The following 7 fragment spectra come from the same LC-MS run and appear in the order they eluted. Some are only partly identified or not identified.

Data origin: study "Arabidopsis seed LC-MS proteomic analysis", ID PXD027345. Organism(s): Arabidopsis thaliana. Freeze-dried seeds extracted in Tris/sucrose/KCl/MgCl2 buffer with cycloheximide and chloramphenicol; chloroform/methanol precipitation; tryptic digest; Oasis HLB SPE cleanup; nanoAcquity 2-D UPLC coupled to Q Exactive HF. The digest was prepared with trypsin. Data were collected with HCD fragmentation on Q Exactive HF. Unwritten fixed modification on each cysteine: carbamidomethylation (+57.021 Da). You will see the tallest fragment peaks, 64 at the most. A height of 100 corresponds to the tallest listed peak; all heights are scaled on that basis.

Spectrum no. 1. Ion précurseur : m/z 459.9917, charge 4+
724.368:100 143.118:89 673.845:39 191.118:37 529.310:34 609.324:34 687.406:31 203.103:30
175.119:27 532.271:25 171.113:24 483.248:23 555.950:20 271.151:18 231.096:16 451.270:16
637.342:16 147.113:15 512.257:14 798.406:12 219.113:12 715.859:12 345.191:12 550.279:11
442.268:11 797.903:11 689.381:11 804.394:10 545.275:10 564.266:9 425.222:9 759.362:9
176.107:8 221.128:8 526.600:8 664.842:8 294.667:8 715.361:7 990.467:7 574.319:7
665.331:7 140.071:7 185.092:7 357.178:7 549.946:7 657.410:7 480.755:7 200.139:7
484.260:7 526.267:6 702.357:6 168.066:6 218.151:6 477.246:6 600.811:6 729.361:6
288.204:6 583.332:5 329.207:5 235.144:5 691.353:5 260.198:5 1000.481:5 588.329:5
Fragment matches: {"y11(2+)": 724.368, "a2": 143.118, "y10(2+)": 673.845, "internal-AF-CO": 191.118, "y9(2+)": 609.324, "internal-TE-CO": 203.103, "y1": 175.119, "y12(3+)": 532.271, "b2": 171.113, "y11(3+)": 483.248, "y13(3+)": 555.950, "internal-TE": 231.096, "y3": 451.270, "y12(2+)+i": 798.406, "internal-AF": 219.113, "y11-NH3(2+)": 715.859, "y5(2+)": 345.191, "y12(2+)": 797.903, "y6": 804.394, "y8(2+)": 545.275, "y10-H2O(2+)": 664.842, "y4(2+)": 294.667, "y11-H2O(2+)": 715.361, "y10-NH3(2+)": 665.331, "y7(2+)": 480.755, "y9-NH3(2+)": 600.811, "y2": 288.204, "y4": 588.329}
Call: GLAFTEKERDTHYLR via the M+1 peak
Probability correct: 99%
Chemical formula: C81H126N24O25

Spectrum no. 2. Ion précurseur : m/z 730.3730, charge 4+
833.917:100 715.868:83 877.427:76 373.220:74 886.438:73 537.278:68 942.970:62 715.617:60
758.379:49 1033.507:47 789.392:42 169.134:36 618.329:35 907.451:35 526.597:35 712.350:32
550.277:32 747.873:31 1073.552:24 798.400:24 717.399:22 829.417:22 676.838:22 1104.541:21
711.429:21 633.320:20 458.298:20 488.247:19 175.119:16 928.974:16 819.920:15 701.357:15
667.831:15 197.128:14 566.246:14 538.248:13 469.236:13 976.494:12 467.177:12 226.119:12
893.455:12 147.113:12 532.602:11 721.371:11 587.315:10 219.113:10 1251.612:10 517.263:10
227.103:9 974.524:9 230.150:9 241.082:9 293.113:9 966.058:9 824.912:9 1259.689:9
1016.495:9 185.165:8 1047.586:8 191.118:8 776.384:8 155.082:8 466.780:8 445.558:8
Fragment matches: {"b18(2+)": 833.917, "y3": 373.220, "y9": 886.438, "b20(2+)": 942.970, "y7": 758.379, "y10": 1033.507, "b17-H2O(2+)": 789.392, "b19(2+)": 907.451, "b15(2+)": 712.350, "b16(2+)": 747.873, "b17(2+)": 798.400, "y8": 829.417, "b14(2+)": 676.838, "y11": 1104.541, "b13(2+)": 633.320, "y4": 488.247, "y1": 175.119, "y6": 701.357, "b14-H2O(2+)": 667.831, "b17(3+)": 532.602, "y5": 587.315, "internal-AF": 219.113, "y12": 1251.612, "b18-H2O(2+)": 824.912, "b21(2+)": 1016.495, "internal-AF-CO": 191.118}
Call: NRPIGDRGAAGAESAATAFAFGAGNVDPTR via the M+1 peak
Probability correct: 90%
Chemical formula: C123H193N41O42

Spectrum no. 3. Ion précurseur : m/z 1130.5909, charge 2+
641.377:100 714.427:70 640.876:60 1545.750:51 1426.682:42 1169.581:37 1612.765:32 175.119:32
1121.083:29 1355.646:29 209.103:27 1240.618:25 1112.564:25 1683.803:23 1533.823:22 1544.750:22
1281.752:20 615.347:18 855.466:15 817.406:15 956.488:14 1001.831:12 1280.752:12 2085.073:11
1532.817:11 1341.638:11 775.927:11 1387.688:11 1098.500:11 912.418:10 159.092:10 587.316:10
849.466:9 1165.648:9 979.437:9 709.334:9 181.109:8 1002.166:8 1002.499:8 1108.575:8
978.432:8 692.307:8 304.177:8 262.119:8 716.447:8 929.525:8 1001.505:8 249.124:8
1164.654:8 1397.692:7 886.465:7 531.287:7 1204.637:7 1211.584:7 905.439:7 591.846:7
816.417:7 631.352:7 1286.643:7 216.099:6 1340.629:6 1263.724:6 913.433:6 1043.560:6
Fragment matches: {"y12(2+)+i": 641.377, "y7": 714.427, "y12(2+)": 640.876, "b15+i": 1545.750, "y1": 175.119, "precursor-NH3(2+)": 1121.083, "y15-NH3+i": 1533.823, "b15": 1544.750, "y12+i": 1281.752, "y12": 1280.752, "y15-NH3": 1532.817, "y11-NH3+i": 1165.648, "b10+i": 979.437, "b7": 709.334, "b10": 978.432, "b7-NH3": 692.307, "b3": 262.119, "y11-NH3": 1164.654, "y12-NH3": 1263.724}
Call: GGFVSNFPGDVPRVDGQLAVAR via the M+2 peak
Probability correct: 60%

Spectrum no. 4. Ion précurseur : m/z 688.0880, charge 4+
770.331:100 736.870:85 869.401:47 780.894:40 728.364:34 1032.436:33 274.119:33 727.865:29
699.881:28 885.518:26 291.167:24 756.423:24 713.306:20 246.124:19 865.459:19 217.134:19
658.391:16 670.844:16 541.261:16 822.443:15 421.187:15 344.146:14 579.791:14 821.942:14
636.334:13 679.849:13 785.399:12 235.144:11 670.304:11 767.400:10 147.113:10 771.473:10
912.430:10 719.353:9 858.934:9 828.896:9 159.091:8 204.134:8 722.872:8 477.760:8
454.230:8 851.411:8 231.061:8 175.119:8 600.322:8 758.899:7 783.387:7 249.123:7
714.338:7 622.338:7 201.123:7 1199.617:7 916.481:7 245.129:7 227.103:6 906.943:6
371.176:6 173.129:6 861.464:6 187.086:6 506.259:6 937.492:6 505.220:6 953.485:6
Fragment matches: {"y8": 770.331, "b12(2+)": 736.870, "y9": 869.401, "b12-NH3(2+)": 728.364, "b2": 274.119, "b12-H2O(2+)": 727.865, "y3": 291.167, "y7": 713.306, "a2": 246.124, "internal-PF-CO": 217.134, "b11-H2O(2+)": 670.844, "y5": 541.261, "b3": 421.187, "b9(2+)": 579.791, "b10(2+)": 636.334, "b11(2+)": 679.849, "b6-H2O": 767.400, "y1": 147.113, "b14(2+)": 858.934, "imm W": 159.091, "y2": 204.134, "y4": 454.230, "internal-IS": 201.123, "internal-PF": 245.129, "internal-PE": 227.103, "internal-IS-CO": 173.129, "b8(2+)": 506.259}
Call: SWFVKHPEFISNPFYVGGDSYSGK via the M+1 peak
Probability correct: 99%
Chemical formula: C131H178N30O36

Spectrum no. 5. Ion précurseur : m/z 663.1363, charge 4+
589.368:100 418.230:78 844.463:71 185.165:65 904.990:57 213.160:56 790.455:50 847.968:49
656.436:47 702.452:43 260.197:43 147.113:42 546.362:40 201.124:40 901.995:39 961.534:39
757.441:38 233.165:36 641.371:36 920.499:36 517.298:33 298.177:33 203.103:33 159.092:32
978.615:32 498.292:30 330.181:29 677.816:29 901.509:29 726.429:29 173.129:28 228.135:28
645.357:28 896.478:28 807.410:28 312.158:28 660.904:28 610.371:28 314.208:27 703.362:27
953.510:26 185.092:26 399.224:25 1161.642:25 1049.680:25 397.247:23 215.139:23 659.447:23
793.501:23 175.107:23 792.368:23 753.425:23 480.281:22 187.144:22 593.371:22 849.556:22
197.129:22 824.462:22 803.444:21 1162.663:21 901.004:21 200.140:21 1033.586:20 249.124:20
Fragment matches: {"y18(2+)": 904.990, "y16(2+)": 790.455, "y17(2+)": 847.968, "y6": 656.436, "y2": 260.197, "y1": 147.113, "y19(2+)": 961.534, "b19-NH3(2+)": 920.499, "b3-H2O": 298.177, "b2": 203.103, "y9": 978.615, "b5-H2O": 498.292, "y14(2+)": 726.429, "y18-NH3(2+)": 896.478, "y13(2+)": 660.904, "internal-ITV": 314.208, "b2-H2O": 185.092, "b4-H2O": 399.224, "y7(2+)": 397.247, "y4-NH3(2+)": 215.139, "y7": 793.501, "a2": 175.107, "y15-NH3(2+)": 753.425}
Call: TTITVLVLNN[Deamidated]GAMSALAGKHPLSVIK
Probability correct: 90%
Chemical formula: C118H205N31O35S
Mass error: +8.5 ppm

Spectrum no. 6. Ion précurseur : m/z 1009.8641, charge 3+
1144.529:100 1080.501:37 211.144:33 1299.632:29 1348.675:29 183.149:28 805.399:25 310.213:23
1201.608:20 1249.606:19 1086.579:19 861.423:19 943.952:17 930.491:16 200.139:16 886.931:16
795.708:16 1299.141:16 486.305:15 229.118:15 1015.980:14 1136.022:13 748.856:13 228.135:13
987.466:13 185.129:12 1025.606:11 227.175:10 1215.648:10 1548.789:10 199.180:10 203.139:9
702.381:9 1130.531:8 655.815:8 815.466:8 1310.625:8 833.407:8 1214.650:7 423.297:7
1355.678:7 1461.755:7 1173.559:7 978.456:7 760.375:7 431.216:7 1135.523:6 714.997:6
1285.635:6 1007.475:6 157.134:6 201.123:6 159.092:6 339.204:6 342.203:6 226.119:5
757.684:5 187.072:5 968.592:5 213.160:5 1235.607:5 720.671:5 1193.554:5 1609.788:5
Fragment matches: {"y12": 1348.675, "y11": 1201.608, "y10": 1086.579, "y8": 930.491, "y4": 486.305, "b2": 185.129, "y14": 1548.789, "y6": 702.381, "y7": 815.466, "y13": 1461.755, "a2": 157.134}
Call: ALSSQHQVRVEIESLFDGVDLSEPLTR via the M+2 peak
Probability correct: 85%
Chemical formula: C131H213N37O45

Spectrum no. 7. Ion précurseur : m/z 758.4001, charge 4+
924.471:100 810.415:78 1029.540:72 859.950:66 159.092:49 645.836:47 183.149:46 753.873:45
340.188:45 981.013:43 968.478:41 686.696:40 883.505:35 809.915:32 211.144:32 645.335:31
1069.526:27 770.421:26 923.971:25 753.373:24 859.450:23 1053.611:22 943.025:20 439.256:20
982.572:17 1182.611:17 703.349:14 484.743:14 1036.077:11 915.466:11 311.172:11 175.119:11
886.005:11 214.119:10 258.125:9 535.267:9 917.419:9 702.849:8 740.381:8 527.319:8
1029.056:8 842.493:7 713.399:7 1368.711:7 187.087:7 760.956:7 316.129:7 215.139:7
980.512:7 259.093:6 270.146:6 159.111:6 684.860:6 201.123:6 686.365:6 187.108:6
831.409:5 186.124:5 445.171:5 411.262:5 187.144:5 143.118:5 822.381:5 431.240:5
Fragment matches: {"b16(2+)+i": 924.471, "imm W": 159.092, "b17(2+)+i": 981.013, "y8": 968.478, "b8": 883.505, "y9": 1069.526, "b7": 770.421, "b16(2+)": 923.971, "b10": 1053.611, "b9": 982.572, "y10": 1182.611, "y8(2+)": 484.743, "b16-NH3(2+)": 915.466, "y9(2+)": 535.267, "y6": 740.381, "b5": 527.319, "b6": 713.399, "b17(2+)": 980.512, "b2": 186.124, "internal-WEE": 445.171, "internal-VITP": 411.262, "y3": 431.240}
Call: KGDLLWGIVAWEEYSVITPMTHAHFK via the M+2 peak
Probability correct: 99%
Chemical formula: C143H210N34O37S